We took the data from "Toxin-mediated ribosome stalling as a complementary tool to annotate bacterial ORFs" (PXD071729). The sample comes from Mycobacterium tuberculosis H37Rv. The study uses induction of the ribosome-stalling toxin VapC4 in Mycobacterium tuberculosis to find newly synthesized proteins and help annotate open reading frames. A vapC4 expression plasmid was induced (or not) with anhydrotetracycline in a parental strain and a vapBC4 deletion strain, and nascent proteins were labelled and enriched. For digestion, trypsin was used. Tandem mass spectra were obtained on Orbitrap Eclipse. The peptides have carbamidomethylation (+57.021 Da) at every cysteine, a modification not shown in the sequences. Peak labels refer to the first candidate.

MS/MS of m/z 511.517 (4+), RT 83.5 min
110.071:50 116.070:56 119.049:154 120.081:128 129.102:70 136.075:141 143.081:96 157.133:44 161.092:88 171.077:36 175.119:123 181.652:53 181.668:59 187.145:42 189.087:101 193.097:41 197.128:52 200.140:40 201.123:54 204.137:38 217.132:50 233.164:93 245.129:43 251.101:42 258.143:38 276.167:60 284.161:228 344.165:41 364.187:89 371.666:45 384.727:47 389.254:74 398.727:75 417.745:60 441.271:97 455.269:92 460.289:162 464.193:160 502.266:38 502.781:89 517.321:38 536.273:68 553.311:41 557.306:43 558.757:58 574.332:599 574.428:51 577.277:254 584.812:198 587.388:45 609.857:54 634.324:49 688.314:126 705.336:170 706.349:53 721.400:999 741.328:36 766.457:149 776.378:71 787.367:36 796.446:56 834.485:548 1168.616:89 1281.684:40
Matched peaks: 175.119: y1 +R, 464.193: y3 +CE, 577.277: y4 +L, 705.336: y5 +Q, 776.378: y6 +A, 217.132: b6^3, 796.446: b7 +F, 398.727: b7^2, 455.269: b8^2 +L, 1168.616: b11 +GSD, 584.812: b11^2, 688.314: y5-17, 344.165: y5-18^2, 558.757: y10-18^2, 517.321: b5-18, 258.143: int LGS, 110.071: H immonium, 120.081: F immonium
First choice: KVGHINFLGSDVAQLCER 0.99
Theoretical neutral mass: 2042.0367 Da | Bond coverage: 9 of 17 | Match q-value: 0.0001 | Protein: N5-carboxyaminoimidazole ribonucleotide synthase (purK, P9WHL9) | Residues: 368-385 | Taxon: Mycobacterium tuberculosis | Observed mass: 2042.039 Da | Order not fixed by the main ion series: K1-N6, G9-D11, C16-E17
Likely co-fragmented peptide: STLFNALTR (2+), giving 189.087: b2, 276.167: y2, 389.254: y3, 460.289: y4, 574.332: y5, 634.324: b6, 721.400: y6, 834.485: y7